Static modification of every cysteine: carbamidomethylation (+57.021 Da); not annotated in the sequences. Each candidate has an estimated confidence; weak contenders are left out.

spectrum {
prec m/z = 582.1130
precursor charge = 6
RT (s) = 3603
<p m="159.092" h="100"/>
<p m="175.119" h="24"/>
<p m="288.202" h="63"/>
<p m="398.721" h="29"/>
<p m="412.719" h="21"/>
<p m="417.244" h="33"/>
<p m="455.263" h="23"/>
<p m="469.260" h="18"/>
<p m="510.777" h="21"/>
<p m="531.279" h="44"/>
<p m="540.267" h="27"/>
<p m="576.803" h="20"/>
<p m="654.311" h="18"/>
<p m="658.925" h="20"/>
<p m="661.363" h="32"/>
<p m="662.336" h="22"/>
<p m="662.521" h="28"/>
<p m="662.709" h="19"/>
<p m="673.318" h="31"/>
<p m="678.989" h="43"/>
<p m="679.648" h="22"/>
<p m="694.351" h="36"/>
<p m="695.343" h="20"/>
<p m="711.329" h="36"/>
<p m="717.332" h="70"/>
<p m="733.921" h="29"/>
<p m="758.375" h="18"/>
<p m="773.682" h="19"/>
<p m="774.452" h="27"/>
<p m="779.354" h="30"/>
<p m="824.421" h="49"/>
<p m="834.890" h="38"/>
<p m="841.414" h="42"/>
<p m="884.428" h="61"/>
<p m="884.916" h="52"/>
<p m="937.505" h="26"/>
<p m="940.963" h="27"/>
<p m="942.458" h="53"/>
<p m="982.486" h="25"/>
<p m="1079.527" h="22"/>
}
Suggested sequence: YPIE[Methyl]HGIITNWDDM[Oxidation]EKIWHHTFYNELR (fair, 70%); else YPIE[Methyl]HGIITNW[Oxidation]DDMEKIWHHTFYNELR (speculative, 10%)
Same sequence; the site is what is uncertain.
Observed mass: 3486.634 Da
Identified fragments, assuming the first: 159.092 imm(W); 717.332 y16^3; 288.202 y2; 942.458 y7; 824.421 b7; 531.279 y4; 678.989 y15^3; 841.414 y6; 694.351 y5; 417.244 y3; 661.363 internal-PIE[Methyl]HGI; 779.354 y17^3; 540.267 y8^2; 937.505 b8; 175.119 y1; 1079.527 y8; 510.777 b9-H2O^2; 412.719 b7^2; 576.803 b10^2; 758.375 y11^2; 469.260 b8^2

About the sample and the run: Sampled organism(s): Mus musculus. Sample conditions: material: tibialis anterior muscle (pooled); extract: diGly (K-ε-GG) ubiquitin remnant peptide enrichment. Proteins were digested with trypsin. The peptide ions were fragmented by HCD; the mass spectrometer was Orbitrap Fusion Lumos.